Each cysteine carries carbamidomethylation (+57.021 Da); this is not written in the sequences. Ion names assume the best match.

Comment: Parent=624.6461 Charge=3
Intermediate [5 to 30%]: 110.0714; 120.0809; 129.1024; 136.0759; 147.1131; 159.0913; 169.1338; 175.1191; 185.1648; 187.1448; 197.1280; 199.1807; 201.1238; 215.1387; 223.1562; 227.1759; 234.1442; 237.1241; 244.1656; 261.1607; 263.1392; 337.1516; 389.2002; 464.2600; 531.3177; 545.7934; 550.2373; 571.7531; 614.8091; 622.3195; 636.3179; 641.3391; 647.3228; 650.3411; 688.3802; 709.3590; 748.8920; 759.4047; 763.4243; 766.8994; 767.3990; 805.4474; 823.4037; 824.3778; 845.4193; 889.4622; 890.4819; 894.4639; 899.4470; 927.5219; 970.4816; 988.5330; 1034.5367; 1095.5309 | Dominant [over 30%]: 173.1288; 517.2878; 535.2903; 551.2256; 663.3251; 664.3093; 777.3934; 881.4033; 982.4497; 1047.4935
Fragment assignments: 147.11 (y(1) +K), 234.14 (y(2) +S), 535.29 (y(5) +PGF), 622.32 (y(6) +S), 709.36 (y(7) +S), 824.38 (y(8) +D), 881.40 (y(9) +G), 982.45 (y(10) +T), 1095.53 (y(11) +L), 767.40 (y(15)++), 551.23 (b(6)), 664.31 (b(7) +I), 777.39 (b(8) +I), 389.20 (b(8)++), 890.48 (b(9) +L), 129.10 (y(1)-H2O), 517.29 (y(5)-H2O), 636.32 (a(7)), 187.14 (int. LT-CO), 197.13 (int. LT-H2O), 199.18 (int. II-CO), 215.14 (int. LT), 227.18 (int. II), 110.07 (imm H), 120.08 (imm F)
Assignment: HGSGPN[Deamidated]IILTGDSSPGFSK (0.90)
PTMs: deamidation on N6; Chemical formula: C81H126N22O29; Calculated mass: 1870.9061 Da; Precursor error: +5.5 ppm; Share of listed intensity explained: 50%; Bond coverage: 12 of 18; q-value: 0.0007; Protein: CREB-regulated transcription coactivator 2 (CRTC2, Q53ET0); Position in protein: 611-629; Species: Homo sapiens

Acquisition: Sample species: Homo sapiens. Conditions of this sample: strain: HCCLM3; material: cells; treatment: ionizing irradiation; extract: CRTC2 pull-down, tryptic digest. Digestion protease: trypsin. Setup: Orbitrap Eclipse, HCD.